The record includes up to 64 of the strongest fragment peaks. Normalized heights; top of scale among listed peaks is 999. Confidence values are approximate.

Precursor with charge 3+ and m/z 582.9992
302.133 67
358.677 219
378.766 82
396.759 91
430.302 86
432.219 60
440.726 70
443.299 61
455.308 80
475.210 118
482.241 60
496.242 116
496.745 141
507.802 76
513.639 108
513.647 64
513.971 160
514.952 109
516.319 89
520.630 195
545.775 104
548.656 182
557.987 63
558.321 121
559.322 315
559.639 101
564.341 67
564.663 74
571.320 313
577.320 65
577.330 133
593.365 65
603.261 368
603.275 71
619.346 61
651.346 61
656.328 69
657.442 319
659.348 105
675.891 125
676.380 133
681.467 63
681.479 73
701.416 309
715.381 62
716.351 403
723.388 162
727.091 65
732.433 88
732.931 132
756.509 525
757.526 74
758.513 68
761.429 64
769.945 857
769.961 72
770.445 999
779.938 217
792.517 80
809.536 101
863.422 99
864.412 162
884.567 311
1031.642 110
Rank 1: AHHEQLFQVARKLLG [confident]
Elemental formula: C79H127N25O20
Theoretical neutral mass: 1745.9689 Da
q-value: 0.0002
Protein match: Proline dehydrogenase 1, mitochondrial (Prodh, Q9WU79)
Organism: Mus musculus
Precursor neutral mass: 1745.976 Da
Ion assignments:
m/z 430.30: y_4
m/z 657.44: y_6
m/z 756.51: y_7
m/z 884.57: y_8
m/z 1031.64: y_9
m/z 516.32: y_9++
m/z 701.42: y_12++
m/z 769.95: y_13++
m/z 559.32: y_14+++
m/z 475.21: b_4
m/z 603.26: b_5
m/z 302.13: b_5++
m/z 716.35: b_6
m/z 358.68: b_6++
m/z 863.42: b_7
m/z 432.22: b_7++
m/z 496.24: b_8++
m/z 545.78: b_9++
m/z 659.35: b_11++
m/z 723.39: b_12++
m/z 779.94: b_13++
m/z 507.80: y_9-NH3++
m/z 564.34: y_10-NH3++
m/z 761.43: y_13-NH3++
m/z 577.32: parent-NH3+++
m/z 455.31: internal-VARK
m/z 496.75: b_8++ isotope
m/z 770.45: y_13++ isotope

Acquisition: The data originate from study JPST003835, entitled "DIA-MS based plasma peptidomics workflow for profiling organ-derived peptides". The analysed material came from Mus musculus. Sample details: material: liver; extract: endogenous peptide extract. There was no protease digestion in this experiment. The spectra were recorded on timsTOF HT.